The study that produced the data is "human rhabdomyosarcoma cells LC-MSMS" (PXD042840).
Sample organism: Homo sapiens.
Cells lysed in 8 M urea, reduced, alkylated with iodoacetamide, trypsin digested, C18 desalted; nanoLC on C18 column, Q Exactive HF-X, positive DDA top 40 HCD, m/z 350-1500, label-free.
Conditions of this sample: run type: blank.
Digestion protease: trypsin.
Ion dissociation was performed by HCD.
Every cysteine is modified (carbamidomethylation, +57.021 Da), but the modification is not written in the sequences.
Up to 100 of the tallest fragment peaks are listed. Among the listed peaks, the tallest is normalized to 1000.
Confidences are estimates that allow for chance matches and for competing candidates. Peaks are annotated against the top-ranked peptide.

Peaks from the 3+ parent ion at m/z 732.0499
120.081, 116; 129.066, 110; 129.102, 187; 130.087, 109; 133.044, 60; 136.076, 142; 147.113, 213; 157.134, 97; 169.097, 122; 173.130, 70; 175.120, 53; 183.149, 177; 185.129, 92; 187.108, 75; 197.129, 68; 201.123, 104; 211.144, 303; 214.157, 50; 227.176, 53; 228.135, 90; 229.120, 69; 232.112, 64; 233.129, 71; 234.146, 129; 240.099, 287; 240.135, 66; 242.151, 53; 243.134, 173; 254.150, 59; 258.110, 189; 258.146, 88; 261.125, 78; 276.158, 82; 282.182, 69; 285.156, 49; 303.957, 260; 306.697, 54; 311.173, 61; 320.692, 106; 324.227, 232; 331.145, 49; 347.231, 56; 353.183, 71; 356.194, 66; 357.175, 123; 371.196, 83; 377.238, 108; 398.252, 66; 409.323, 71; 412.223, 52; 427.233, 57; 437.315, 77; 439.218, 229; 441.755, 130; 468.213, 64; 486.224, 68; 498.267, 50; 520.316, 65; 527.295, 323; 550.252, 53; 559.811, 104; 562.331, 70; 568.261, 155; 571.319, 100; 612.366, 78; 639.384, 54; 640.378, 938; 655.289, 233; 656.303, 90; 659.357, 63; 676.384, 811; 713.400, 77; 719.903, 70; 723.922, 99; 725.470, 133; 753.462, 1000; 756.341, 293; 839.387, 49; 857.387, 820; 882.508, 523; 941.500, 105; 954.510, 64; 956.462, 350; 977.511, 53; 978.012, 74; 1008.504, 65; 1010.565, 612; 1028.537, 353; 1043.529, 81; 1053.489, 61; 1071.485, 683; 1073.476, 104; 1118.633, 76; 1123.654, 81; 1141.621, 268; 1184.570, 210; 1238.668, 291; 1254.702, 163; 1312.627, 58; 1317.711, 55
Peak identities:
129.102  y1-18
130.087  y1-17
136.076  Y immonium
147.113  y1
173.130  int(VT-28)
201.123  int(VT)
214.157  int(IQ-28)
227.176  int(II)
229.120  int(LD)
240.099  int(QE-18)
242.151  int(IQ)
243.134  int(EI)
258.110  int(QE)
258.146  y2-18
276.158  y2
320.692  b5(2+)
357.175  int(QLD)
377.238  b6(2+)
398.252  b3
439.218  y3
441.755  b7(2+)
527.295  b4
550.252  y4-18
562.331  b9(2+)
568.261  y4
640.378  b5
655.289  y5
719.903  b12(2+)
725.470  a6
753.462  b6
756.341  y6
839.387  y7-18
857.387  y7
882.508  b7
956.462  y8
1010.565  b8
1071.485  y9
1123.654  b9
1184.570  y10
1238.668  b10
1312.627  y11
Rank 1: RIQEIIEQLDVTTSEYEK
Confidence: 99%
Also possible: -
PTMs: none; Calculated monoisotopic mass: 2193.1165 Da; Mass error: +5.2 ppm; Protein: 60 kDa heat shock protein, mitochondrial (HSPD1, P10809); Organism: Homo sapiens; Measured neutral mass: 2193.128 Da